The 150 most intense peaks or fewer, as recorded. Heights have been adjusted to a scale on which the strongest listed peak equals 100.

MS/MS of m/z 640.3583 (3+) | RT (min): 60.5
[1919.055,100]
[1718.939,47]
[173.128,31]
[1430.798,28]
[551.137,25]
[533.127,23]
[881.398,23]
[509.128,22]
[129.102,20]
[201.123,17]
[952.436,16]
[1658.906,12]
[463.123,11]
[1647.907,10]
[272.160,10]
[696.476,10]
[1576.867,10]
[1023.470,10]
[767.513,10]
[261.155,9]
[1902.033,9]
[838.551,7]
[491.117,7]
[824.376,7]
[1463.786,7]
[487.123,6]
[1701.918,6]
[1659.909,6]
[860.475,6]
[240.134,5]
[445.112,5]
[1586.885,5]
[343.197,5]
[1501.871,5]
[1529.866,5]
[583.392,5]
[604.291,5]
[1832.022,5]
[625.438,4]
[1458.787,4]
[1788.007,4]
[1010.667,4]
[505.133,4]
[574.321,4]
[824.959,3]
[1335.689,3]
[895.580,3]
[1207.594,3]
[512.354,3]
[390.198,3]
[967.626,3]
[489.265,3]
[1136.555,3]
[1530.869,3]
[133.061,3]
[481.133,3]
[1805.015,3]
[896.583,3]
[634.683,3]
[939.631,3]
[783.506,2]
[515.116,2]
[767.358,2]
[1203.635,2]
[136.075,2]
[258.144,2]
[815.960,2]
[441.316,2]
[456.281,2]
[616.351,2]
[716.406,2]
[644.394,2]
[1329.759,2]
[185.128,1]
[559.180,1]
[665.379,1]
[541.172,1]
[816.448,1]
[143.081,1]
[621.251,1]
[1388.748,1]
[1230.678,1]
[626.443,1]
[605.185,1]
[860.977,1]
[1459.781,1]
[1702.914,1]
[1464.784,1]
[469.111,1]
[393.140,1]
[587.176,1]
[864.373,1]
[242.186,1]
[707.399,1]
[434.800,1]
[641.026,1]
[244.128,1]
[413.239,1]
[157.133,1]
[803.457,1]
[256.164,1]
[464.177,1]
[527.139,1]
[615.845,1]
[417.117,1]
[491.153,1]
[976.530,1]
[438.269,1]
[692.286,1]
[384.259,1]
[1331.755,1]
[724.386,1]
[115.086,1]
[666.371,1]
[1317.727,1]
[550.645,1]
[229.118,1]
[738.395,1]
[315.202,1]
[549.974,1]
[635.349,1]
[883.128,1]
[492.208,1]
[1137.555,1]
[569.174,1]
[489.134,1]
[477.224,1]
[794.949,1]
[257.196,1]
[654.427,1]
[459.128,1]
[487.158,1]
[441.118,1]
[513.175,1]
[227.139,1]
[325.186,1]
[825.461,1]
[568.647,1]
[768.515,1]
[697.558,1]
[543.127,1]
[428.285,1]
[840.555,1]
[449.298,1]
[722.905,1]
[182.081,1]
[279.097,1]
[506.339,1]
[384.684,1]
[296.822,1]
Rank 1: SLAALKKALAAGGYDVEKN (99%)
PTMs: none
Mass error: +0.4 ppm
Bond coverage: 18 of 18
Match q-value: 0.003
Protein match: Histone H1.5 (H1-5, P16401)
Protein positions: 61-79
Organism: Homo sapiens
Order not fixed by the main ion series: none
Fragment assignments: 133.061 [y1+] | 261.155 [y2+] | 390.198 [y3+] | 489.265 [y4+] | 604.291 [y5+] | 767.358 [y6+] | 824.376 [y7+] | 881.398 [y8+] | 952.436 [y9+] | 1023.470 [y10+] | 1136.555 [y11+] | 1207.594 [y12+] | 1335.689 [y13+] | 1463.786 [y14+] | 1576.867 [y15+] | 1647.907 [y16+] | 549.974 [y16+++] | 1718.939 [y17+] | 1832.022 [y18+] | 201.123 [b2+] | 272.160 [b3+] | 343.197 [b4+] | 456.281 [b5+] | 783.506 [b8+] | 967.626 [b10+] | 1430.798 [b15+] | 1529.866 [b16+] | 1658.906 [b17+] | 244.128 [y2-NH3+] | 864.373 [y8-NH3+] | 1701.918 [y17-NH3+] | 325.186 [b4-H2O+] | 438.269 [b5-H2O+] | 173.128 [a2+] | 315.202 [a4+] | 428.285 [a5+] | 939.631 [a10+] | 1501.871 [a16+] | 634.683 [precursor-NH3+++] | 1919.055 [precursor+] | 115.086 [internal-AA-CO] | 143.081 [internal-AA] | 157.133 [internal-LA-CO] | 185.128 [internal-LA] | 229.118 [internal-VE] | 240.134 [internal-EK-H2O] | 242.186 [internal-LK] | 256.164 [internal-LAA] | 257.196 [internal-KK] | 258.144 [internal-EK] | 279.097 [internal-YD] | 384.259 [internal-AALK] | 393.140 [internal-GGYD] | 441.316 [internal-ALKK] | 136.075 [Y immonium] | 1137.555 [y11+ iso1] | 1464.784 [y14+ iso1] | 1530.869 [b16+ iso1] | 1659.909 [b17+ iso1] | 1702.914 [y17-NH3+ iso1]

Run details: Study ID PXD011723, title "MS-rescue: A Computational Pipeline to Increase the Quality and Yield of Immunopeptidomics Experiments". The sample is from Homo sapiens. Sample details: strain: Jurkat; material: cells; health: T-cell acute lymphoblastic leukemia; treatment: lysis with sodium deoxycholate; dose: 0.25% (w/v); extract: HLA class I immunoprecipitation (W6/32); fraction: pooled odd fractions. Digestion enzyme: none used. MS/MS acquired on Orbitrap Fusion Lumos.